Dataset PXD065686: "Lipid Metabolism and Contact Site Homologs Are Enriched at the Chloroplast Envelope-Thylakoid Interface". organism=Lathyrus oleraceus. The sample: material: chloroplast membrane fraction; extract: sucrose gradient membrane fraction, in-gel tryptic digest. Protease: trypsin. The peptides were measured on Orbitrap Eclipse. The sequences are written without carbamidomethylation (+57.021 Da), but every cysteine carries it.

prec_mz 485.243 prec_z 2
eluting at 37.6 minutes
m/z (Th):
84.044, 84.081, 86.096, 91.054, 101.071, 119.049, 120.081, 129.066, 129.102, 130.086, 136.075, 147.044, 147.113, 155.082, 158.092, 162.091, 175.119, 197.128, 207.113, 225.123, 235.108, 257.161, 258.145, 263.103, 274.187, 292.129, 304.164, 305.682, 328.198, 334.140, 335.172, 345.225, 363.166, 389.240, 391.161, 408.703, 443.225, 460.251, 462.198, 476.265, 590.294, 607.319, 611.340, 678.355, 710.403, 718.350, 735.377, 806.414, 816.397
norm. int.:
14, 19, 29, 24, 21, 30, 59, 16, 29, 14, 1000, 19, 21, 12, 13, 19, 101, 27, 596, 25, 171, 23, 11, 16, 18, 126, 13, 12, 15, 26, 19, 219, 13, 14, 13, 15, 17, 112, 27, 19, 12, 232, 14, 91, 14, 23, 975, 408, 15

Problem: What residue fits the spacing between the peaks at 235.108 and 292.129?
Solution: Spacing 57.021 -> glycine (G), residue mass 57.021.

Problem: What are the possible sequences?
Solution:
* YAGAFDAVR, probability 0.99

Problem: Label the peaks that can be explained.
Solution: int. AG-CO 101.071; immonium F 120.081; int. AG 129.066; immonium Y 136.075; y1-NH3 158.092; y1 175.119; a2 207.113; b2 235.108; y2-NH3 257.161; int. FD 263.103; y2 274.187; b3 292.129; y5^2 304.164; y3-NH3 328.198; int. AFD 334.140; a4 335.172; y3 345.225; b4 363.166; int. GAFD 391.161; y4-NH3 443.225; y4 460.251; y5-NH3 590.294; y5 607.319; y6 678.355; y7-NH3 718.350; y7 735.377; y8 806.414

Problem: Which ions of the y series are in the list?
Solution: y1, y2, y3, y4, y5, y6, y7 and y8.

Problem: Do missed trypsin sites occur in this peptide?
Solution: Zero missed sites.